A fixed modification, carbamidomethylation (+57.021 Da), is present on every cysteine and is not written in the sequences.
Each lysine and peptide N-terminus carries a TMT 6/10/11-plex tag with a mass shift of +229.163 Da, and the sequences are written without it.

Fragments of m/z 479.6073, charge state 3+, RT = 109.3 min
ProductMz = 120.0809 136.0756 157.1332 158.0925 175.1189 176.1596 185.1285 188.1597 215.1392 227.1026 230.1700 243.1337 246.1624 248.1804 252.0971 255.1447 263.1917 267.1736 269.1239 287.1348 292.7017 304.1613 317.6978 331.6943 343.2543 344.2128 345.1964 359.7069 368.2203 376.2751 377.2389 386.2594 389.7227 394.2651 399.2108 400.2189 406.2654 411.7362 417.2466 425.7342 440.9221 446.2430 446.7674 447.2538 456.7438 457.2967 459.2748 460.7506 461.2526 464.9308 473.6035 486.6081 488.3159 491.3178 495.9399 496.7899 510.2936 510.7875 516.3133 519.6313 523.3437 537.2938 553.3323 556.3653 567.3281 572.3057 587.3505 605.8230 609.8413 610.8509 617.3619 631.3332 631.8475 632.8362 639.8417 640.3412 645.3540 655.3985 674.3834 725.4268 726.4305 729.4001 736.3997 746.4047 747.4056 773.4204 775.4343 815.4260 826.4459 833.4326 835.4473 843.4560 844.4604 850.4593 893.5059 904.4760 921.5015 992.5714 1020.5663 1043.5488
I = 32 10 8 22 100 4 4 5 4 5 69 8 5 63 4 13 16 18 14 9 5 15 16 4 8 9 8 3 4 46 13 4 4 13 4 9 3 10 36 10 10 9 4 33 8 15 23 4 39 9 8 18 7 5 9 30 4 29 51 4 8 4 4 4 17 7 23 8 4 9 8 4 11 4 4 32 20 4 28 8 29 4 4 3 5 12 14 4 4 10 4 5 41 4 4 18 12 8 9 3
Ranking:
1) FRETSAVLER 0.99
Modifications: only the fixed ones
Elemental formula: C60[13C]4H106N17[15N]O19
Monoisotopic mass: 1435.7986 Da
Backbone bonds with an ion: 9 of 9
Protein: Phosphatase and actin regulator 2 (PHACTR2, O75167)
Location: 55-64
Taxon: Homo sapiens
Measured neutral mass: 1435.800 Da
Fragment ions: 175.1189 = y1, 304.1613 = y2, 417.2466 = y3, 516.3133 = y4, 587.3505 = y5, 674.3834 = y6, 775.4343 = y7, 904.4760 = y8, 377.2389 = b1, 267.1736 = b2^2, 331.6943 = b3^2, 850.4593 = b5, 425.7342 = b5^2, 921.5015 = b6, 461.2526 = b6^2, 1020.5663 = b7, 510.7875 = b7^2, 567.3281 = b8^2, 631.8475 = b9^2, 158.0925 = y1-NH3, 287.1348 = y2-NH3, 400.2189 = y3-NH3, 1043.5488 = y9-NH3, 645.3540 = b3-NH3, 746.4047 = b4-NH3, 833.4326 = b5-NH3, 893.5059 = a6, 992.5714 = a7, 473.6035 = p-H2O^3, 215.1392 = int LE-CO, 243.1337 = int LE, 120.0809 = imm. F, 230.1700 = intact tag

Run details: The sample was prepared from Homo sapiens. The digest was prepared with trypsin. The mass spectrometer used was Q Exactive, with HCD as the fragmentation method.